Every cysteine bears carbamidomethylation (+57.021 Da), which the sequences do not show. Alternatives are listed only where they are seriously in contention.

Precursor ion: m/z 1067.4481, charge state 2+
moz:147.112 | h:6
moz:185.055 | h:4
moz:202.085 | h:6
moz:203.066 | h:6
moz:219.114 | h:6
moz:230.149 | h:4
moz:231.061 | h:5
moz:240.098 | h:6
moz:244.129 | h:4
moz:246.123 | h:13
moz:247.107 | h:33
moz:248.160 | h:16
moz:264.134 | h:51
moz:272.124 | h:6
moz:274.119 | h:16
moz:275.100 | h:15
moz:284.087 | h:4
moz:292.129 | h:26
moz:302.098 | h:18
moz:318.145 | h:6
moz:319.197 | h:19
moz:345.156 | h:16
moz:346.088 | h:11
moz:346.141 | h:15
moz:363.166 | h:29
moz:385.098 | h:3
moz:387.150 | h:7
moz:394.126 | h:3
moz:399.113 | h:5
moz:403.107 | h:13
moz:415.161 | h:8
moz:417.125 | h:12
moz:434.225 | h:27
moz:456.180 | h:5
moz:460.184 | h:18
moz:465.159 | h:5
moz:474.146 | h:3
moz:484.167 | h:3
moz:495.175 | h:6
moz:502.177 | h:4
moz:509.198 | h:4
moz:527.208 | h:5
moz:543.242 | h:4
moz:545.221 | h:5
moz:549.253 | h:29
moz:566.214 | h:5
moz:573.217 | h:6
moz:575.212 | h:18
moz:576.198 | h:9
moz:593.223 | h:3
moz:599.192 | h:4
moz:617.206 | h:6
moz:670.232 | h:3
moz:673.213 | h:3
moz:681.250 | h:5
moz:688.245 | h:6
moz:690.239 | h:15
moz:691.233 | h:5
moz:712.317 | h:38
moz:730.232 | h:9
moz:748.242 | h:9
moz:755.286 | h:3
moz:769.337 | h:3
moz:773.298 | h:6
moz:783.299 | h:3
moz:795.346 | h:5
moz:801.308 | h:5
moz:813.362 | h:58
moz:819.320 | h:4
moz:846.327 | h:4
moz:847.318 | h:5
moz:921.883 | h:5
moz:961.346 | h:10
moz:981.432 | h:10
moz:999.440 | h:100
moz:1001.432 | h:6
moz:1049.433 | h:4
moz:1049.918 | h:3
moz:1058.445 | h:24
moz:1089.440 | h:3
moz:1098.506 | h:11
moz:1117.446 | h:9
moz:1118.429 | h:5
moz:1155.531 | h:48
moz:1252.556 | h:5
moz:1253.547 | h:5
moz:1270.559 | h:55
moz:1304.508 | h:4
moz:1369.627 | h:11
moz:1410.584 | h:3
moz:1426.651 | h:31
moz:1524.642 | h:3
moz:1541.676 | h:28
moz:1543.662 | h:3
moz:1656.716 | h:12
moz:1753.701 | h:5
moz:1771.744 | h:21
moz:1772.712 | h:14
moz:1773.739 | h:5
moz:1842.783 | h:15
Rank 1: QYAN[Deamidated]DN[Deamidated]GVDGVWTYDDATK, 99%
Elemental formula: C92H128N22O37
Calculated monoisotopic mass: 2132.8811 Da
Backbone bonds with an ion: 17 of 18
Neutral mass: 2132.882 Da
Residues the ladder does not order: Q1-Y2
Marked peaks: 147.112 (y_1); 203.066 (N[Deamidated]D-CO internal); 230.149 (y_2-H2O); 231.061 (N[Deamidated]D internal); 248.160 (y_2); 264.134 (a_2); 272.124 (N[Deamidated]GV internal); 274.119 (b_2-H2O); 275.100 (b_2-NH3); 292.129 (b_2); 302.098 (AN[Deamidated]D internal); 319.197 (y_3); 345.156 (b_3-H2O); 346.088 (N[Deamidated]DN[Deamidated] internal); 346.141 (b_3-NH3); 363.166 (b_3); 387.150 (DN[Deamidated]GV internal); 394.126 (YDD internal); 403.107 (N[Deamidated]DN[Deamidated]G internal); 417.125 (AN[Deamidated]DN[Deamidated] internal); 434.225 (y_4); 460.184 (b_4-H2O); 465.159 (YAN[Deamidated]D internal); 495.175 (TYDD internal); 549.253 (y_5); 575.212 (b_5-H2O); 576.198 (b_5-NH3); 593.223 (b_5); 690.239 (b_6-H2O); 691.233 (b_6-H2O isotope); 712.317 (y_6); 748.242 (b_7-NH3); 795.346 (y_7-H2O); 813.362 (y_7); 846.327 (b_8-H2O); 847.318 (b_8-NH3); 921.883 (y_17 2+); 961.346 (b_9-H2O); 981.432 (y_8-H2O); 999.440 (y_8); 1058.445 (prec-H2O 2+); 1098.506 (y_9); 1117.446 (b_11-H2O); 1118.429 (b_11-NH3); 1155.531 (y_10); 1252.556 (y_11-H2O); 1253.547 (y_11-NH3); 1270.559 (y_11); 1304.508 (b_12-NH3); 1369.627 (y_12); 1426.651 (y_13); 1524.642 (y_14-NH3); 1541.676 (y_14); 1656.716 (y_15); 1753.701 (y_16-H2O); 1771.744 (y_16); 1842.783 (y_17)

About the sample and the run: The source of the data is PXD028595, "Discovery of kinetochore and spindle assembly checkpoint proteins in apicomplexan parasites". Source species: Plasmodium berghei anka. The study seeks kinetochore and spindle assembly checkpoint proteins in apicomplexan parasites, which lack most canonical kinetochore components. Tagged candidate proteins in Plasmodium berghei were immunoprecipitated and their interacting partners identified by LC-MS/MS, leading to nine new apicomplexan kinetochore proteins. On-bead reduction (DTE), alkylation (iodoacetamide) and overnight trypsin digestion in urea/ammonium bicarbonate, C18 desalting; nanoLC (Easy nLC 1000, 25 cm C18, 90 min) on Q Exactive HF, data-dependent HCD top 20. The sample: strain: ANKA; extract: immunoprecipitation (on-bead digest). Tandem mass spectra were obtained on Q Exactive HF.